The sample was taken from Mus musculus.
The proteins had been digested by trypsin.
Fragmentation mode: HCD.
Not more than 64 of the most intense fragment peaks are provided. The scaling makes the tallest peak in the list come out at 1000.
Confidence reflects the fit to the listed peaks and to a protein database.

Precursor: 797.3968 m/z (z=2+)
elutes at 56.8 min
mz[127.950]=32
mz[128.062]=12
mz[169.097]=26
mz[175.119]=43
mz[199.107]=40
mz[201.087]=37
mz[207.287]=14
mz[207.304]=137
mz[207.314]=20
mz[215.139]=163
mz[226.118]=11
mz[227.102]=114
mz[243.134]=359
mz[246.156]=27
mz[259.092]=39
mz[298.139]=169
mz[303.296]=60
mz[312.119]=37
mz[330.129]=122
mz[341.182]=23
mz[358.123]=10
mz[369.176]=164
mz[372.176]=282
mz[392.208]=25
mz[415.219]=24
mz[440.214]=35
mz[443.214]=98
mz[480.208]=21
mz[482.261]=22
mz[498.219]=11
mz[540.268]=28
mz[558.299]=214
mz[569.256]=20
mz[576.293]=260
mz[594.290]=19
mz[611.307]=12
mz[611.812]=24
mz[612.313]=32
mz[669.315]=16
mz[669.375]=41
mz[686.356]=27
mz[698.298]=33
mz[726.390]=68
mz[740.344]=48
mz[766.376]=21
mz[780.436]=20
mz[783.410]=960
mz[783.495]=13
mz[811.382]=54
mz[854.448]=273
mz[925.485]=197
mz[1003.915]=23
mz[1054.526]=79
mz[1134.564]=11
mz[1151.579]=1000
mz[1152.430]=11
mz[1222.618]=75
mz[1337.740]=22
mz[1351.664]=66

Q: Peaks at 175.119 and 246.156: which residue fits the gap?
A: The step is 71.037; alanine (A) has residue mass 71.037 and matches it.

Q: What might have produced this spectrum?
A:
1. IEEAPEAAPQPSQAR, very strong, 99%

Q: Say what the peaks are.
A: 169.097: int AP | 175.119: y1 | 199.107: int PE-CO | 201.087: int EA | 215.139: a2 | 226.118: int PQ | 227.102: int PE | 243.134: b2 | 246.156: y2 | 259.092: int EE | 298.139: int EAP | 312.119: int EEA-H2O | 330.129: int EEA | 369.176: int APEA | 372.176: b3 | 392.208: y7²⁺ | 415.219: a4 | 443.214: b4 | 540.268: b5 | 558.299: y5 | 576.293: y11²⁺ | 594.290: int PEAAPQ | 611.812: y12²⁺ | 612.313: y12²⁺ M+1 | 669.315: b6 | 686.356: y6 | 740.344: b7 | 766.376: y7-NH3 | 783.410: y7 | 811.382: b8 | 854.448: y8 | 925.485: y9 | 1054.526: y10 | 1151.579: y11 | 1222.618: y12 | 1351.664: y13

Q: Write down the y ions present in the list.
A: y1, y2, y5, y6, y7, y8, y9, y10, y11, y12 and y13.

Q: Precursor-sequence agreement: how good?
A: Taking 797.3970 as the calculated m/z, the error equals -0.3 ppm.

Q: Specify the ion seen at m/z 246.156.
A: Identity of m/z 246.156: y2 - the last 2 residues (AR), charge 1+.

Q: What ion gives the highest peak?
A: Ion y11 is the peak at m/z 1151.579: the last 11 residues (PEAAPQPSQAR), charge 1+.